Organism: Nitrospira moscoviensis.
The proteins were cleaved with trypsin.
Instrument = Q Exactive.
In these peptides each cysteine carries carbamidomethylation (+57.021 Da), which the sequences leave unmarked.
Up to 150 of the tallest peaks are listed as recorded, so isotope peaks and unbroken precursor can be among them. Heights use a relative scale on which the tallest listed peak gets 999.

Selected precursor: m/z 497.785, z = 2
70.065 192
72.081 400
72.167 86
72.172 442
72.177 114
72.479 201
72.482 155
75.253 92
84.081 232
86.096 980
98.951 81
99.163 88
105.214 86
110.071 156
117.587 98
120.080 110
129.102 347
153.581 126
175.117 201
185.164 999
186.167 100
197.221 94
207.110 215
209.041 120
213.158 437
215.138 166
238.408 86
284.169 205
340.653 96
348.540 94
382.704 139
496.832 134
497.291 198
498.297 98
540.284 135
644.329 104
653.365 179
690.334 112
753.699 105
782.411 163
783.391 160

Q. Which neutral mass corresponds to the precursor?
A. From (m/z − 1.00728) × 2 we get 993.555 Da.

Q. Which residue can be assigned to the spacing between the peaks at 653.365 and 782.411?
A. Spacing 129.046 -> glutamate (E), residue mass 129.043.

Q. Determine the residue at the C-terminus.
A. Lysine, K.

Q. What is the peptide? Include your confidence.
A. LVELAANHK
Chance of being right: 99%

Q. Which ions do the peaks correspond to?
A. imm V at 72.08 | imm K-NH3 at 84.08 | imm L/I at 86.10 | imm H at 110.07 | y1-H2O at 129.10 | a2 at 185.16 | a2 iso1 at 186.17 | b2 at 213.16 | y2 at 284.17 | y7-H2O++ at 382.70 | y5 at 540.28 | y6 at 653.37 | y7 at 782.41

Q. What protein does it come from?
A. Transketolase (Tktl, A0A0K2GG43), residues 458 to 466.

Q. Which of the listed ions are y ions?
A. y2, y5, y6 and y7.